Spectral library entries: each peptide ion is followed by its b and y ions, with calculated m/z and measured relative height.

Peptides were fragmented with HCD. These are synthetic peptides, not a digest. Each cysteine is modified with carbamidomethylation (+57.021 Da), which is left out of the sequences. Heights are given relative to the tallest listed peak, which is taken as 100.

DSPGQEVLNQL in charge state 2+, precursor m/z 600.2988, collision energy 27
mz:132.102 int:100 y1 / mz:203.066 int:32 b2 / mz:260.160 int:63 y2 / mz:300.119 int:6 b3 / mz:374.203 int:57 y3 / mz:485.199 int:29 b5 / mz:487.287 int:28 y4 / mz:586.356 int:19 y5 /
mz:614.242 int:28 b6 / mz:713.310 int:58 b7 / mz:826.394 int:42 b8 / mz:843.457 int:10 y7 / mz:997.531 int:16 y9 / mz:1068.496 int:20 b10

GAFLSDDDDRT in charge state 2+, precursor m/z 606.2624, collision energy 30
mz:120.066 int:3 y1 / mz:129.066 int:2 b2 / mz:276.134 int:49 b3 / mz:276.167 int:6 y2 / mz:389.218 int:3 b4 / mz:391.194 int:11 y3 / mz:468.699 int:3 y8 2+ / mz:476.250 int:2 b5 /
mz:506.221 int:6 y4 / mz:542.233 int:2 y9 2+ / mz:621.247 int:13 y5 / mz:736.274 int:23 y6 / mz:823.306 int:100 y7 / mz:936.391 int:30 y8 / mz:1083.459 int:4 y9

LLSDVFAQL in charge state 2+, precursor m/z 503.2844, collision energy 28
mz:132.102 int:100 y1 / mz:227.175 int:69 b2 / mz:260.160 int:51 y2 / mz:314.207 int:28 b3 / mz:331.198 int:29 y3 / mz:429.234 int:29 b4 / mz:478.266 int:16 y4 / mz:528.303 int:73 b5 /
mz:675.371 int:69 b6 / mz:746.408 int:36 b7 / mz:874.467 int:24 b8

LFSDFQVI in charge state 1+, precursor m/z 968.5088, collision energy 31
mz:132.102 int:24 y1 / mz:231.170 int:9 y2 / mz:261.160 int:96 b2 / mz:348.192 int:29 b3 / mz:359.229 int:8 y3 / mz:463.219 int:100 b4 / mz:610.287 int:42 b5 / mz:738.346 int:51 b6 /
mz:837.414 int:19 b7

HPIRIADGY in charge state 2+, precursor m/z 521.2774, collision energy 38
mz:182.081 int:16 y1 / mz:235.119 int:18 b2 / mz:239.103 int:8 y2 / mz:252.656 int:2 b4 2+ / mz:344.716 int:2 b6 2+ / mz:354.130 int:1 y3 / mz:402.230 int:5 b7 2+ / mz:430.741 int:12 b8 2+ /
mz:452.748 int:6 y8 2+ / mz:694.352 int:9 y6 / mz:803.452 int:2 b7 / mz:807.436 int:14 y7 / mz:860.474 int:1 b8 / mz:904.489 int:100 y8

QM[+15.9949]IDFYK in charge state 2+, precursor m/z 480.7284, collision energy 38
mz:147.113 int:100 y1 / mz:276.101 int:8 b2 / mz:310.176 int:96 y2 / mz:343.181 int:3 y5 2+ / mz:457.245 int:54 y3 / mz:504.212 int:1 b4 / mz:572.271 int:55 y4 / mz:685.356 int:41 y5 /
mz:832.391 int:1 y6

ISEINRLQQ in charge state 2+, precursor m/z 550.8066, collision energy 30
mz:147.076 int:100 y1 / mz:201.123 int:38 b2 / mz:275.135 int:9 y2 / mz:330.166 int:14 b3 / mz:477.772 int:4 b8 2+ / mz:544.320 int:9 y4 / mz:658.363 int:59 y5 / mz:713.394 int:19 b6 /
mz:771.447 int:50 y6 / mz:826.478 int:20 b7 / mz:900.490 int:70 y7 / mz:954.537 int:38 b8 / mz:987.522 int:94 y8

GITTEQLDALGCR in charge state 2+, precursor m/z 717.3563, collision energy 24
mz:171.113 int:28 b2 / mz:175.119 int:9 y1 / mz:272.160 int:27 b3 / mz:335.150 int:13 y2 / mz:373.208 int:6 b4 / mz:392.171 int:96 y3 / mz:466.735 int:6 y8 2+ / mz:502.251 int:14 b5 /
mz:505.255 int:39 y4 / mz:531.256 int:8 y9 2+ / mz:576.292 int:43 y5 / mz:581.780 int:15 y10 2+ / mz:630.309 int:14 b6 / mz:632.304 int:51 y11 2+ / mz:688.846 int:2 y12 2+ / mz:691.319 int:100 y6 /
mz:743.393 int:17 b7 / mz:804.403 int:84 y7 / mz:858.420 int:7 b8 / mz:929.457 int:13 b9 / mz:932.462 int:98 y8 / mz:1042.542 int:10 b10 / mz:1061.504 int:54 y9 / mz:1099.563 int:1 b11 /
mz:1162.552 int:45 y10 / mz:1259.594 int:1 b12 / mz:1263.600 int:26 y11

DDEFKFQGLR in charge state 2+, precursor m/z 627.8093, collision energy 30
mz:175.119 int:13 y1 / mz:231.061 int:34 b2 / mz:288.203 int:2 y2 / mz:345.224 int:18 y3 / mz:360.104 int:55 b3 / mz:374.727 int:14 y6 2+ / mz:448.261 int:28 y7 2+ / mz:473.283 int:29 y4 /
mz:507.172 int:8 b4 / mz:512.782 int:18 y8 2+ / mz:570.296 int:29 y9 2+ / mz:620.352 int:100 y5 / mz:635.267 int:2 b5 / mz:748.446 int:55 y6 / mz:782.336 int:6 b6 / mz:895.515 int:27 y7 /
mz:910.394 int:2 b7 / mz:1024.557 int:5 y8

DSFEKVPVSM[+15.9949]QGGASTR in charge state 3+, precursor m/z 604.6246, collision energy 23
mz:175.119 int:4 y1 / mz:203.066 int:16 b2 / mz:276.167 int:3 y2 / mz:338.672 int:10 y7 2+ / mz:350.135 int:5 b3 / mz:363.199 int:10 y3 / mz:402.200 int:15 b7 2+ / mz:412.190 int:28 y8 2+ /
mz:434.236 int:8 y4 / mz:451.735 int:3 b8 2+ / mz:455.706 int:47 y9 2+ / mz:479.177 int:14 b4 / mz:491.257 int:30 y5 / mz:495.251 int:7 b9 2+ / mz:548.279 int:100 y6 / mz:553.767 int:76 y11 2+ /
mz:568.768 int:10 b10 2+ / mz:603.301 int:18 y12 2+ / mz:607.272 int:9 b5 / mz:632.798 int:9 b11 2+ / mz:661.308 int:17 b12 2+ / mz:667.348 int:31 y13 2+ / mz:676.337 int:71 y7 / mz:689.819 int:2 b13 2+ /
mz:706.341 int:65 b6 / mz:725.338 int:2 b14 2+ / mz:731.870 int:49 y14 2+ / mz:803.393 int:5 b7 / mz:805.404 int:50 y15 2+ / mz:823.373 int:8 y8 / mz:902.462 int:44 b8 / mz:910.405 int:19 y9 /
mz:989.494 int:16 b9 / mz:1106.526 int:9 y11 / mz:1136.529 int:12 b10

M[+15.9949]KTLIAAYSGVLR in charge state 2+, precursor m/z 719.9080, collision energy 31
mz:175.119 int:9 y1 / mz:276.138 int:51 b2 / mz:377.185 int:21 b3 / mz:490.269 int:16 b4 / mz:531.325 int:6 y5 / mz:603.353 int:10 b5 / mz:646.390 int:6 y12 2+ / mz:674.391 int:5 b6 /
mz:694.388 int:20 y6 / mz:765.425 int:38 y7 / mz:836.462 int:100 y8 / mz:949.547 int:55 y9 / mz:1062.631 int:53 y10 / mz:1163.678 int:80 y11

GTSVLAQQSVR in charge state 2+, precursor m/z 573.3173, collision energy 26
mz:159.076 int:5 b2 / mz:175.119 int:6 y1 / mz:246.108 int:2 b3 / mz:274.187 int:5 y2 / mz:345.177 int:13 b4 / mz:361.219 int:12 y3 / mz:401.233 int:9 y7 2+ / mz:450.767 int:5 y8 2+ /
mz:458.261 int:6 b5 / mz:489.278 int:18 y4 / mz:494.283 int:5 y9 2+ / mz:529.298 int:2 b6 / mz:617.337 int:40 y5 / mz:688.374 int:100 y6 / mz:785.415 int:2 b8 / mz:801.458 int:89 y7 /
mz:900.526 int:12 y8 / mz:987.558 int:13 y9